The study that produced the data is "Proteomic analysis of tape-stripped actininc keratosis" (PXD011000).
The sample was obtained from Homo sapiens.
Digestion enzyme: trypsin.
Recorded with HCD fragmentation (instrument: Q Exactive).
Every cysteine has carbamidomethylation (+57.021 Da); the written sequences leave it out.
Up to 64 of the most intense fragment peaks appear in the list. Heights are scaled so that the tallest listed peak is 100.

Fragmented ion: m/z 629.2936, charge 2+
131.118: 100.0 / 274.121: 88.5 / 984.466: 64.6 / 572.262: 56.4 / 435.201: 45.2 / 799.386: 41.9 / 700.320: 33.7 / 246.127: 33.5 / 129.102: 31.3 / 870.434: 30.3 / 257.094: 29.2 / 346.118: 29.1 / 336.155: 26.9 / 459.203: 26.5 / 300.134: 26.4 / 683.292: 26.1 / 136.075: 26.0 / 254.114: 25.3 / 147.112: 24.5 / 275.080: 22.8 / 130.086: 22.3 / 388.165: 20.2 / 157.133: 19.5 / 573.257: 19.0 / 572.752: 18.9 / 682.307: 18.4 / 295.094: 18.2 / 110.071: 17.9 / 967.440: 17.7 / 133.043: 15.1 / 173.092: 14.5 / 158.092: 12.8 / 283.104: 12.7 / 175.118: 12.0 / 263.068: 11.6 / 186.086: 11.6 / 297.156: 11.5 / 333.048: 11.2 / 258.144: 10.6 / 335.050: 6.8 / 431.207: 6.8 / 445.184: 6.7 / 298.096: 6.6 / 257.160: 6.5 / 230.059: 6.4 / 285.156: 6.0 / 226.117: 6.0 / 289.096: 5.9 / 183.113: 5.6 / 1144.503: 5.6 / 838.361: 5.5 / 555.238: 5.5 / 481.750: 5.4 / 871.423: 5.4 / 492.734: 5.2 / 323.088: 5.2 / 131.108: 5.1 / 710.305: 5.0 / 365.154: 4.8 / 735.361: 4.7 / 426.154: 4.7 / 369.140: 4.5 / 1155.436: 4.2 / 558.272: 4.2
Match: LCNAVQHCQK
Estimated probability: 99%
Other candidates: none
Mods: only the fixed ones | Calculated monoisotopic mass: 1256.5754 Da | Error: -2.2 ppm | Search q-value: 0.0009 | Source protein: Proactivator polypeptide-like 1 (PSAPL1, Q6NUJ1) | Protein positions: 498-507 | Observed mass: 1256.573 Da
Fragment assignments: 274.121 -> b2 | 984.466 -> y8 | 572.262 -> y4 | 435.201 -> y3 | 799.386 -> y6 | 700.320 -> y5 | 246.127 -> a2 | 129.102 -> y1-H2O | 870.434 -> y7 | 346.118 -> internal-CNA | 459.203 -> b4 | 683.292 -> y5-NH3 | 147.112 -> y1 | 275.080 -> internal-CN | 130.086 -> y1-NH3 | 388.165 -> b3 | 573.257 -> y9++ isotope | 572.752 -> y9++ | 110.071 -> imm H | 967.440 -> y8-NH3 | 133.043 -> imm C(cam) | 158.092 -> internal-NA-CO | 186.086 -> internal-NA | 258.144 -> y2-NH3 | 431.207 -> a4 | 445.184 -> internal-CNAV | 298.096 -> internal-HC | 257.160 -> y2-H2O | 285.156 -> internal-NAV | 289.096 -> internal-CQ | 1144.503 -> y9 | 555.238 -> y4-NH3 | 492.734 -> y8++ | 426.154 -> internal-QHC | 558.272 -> b5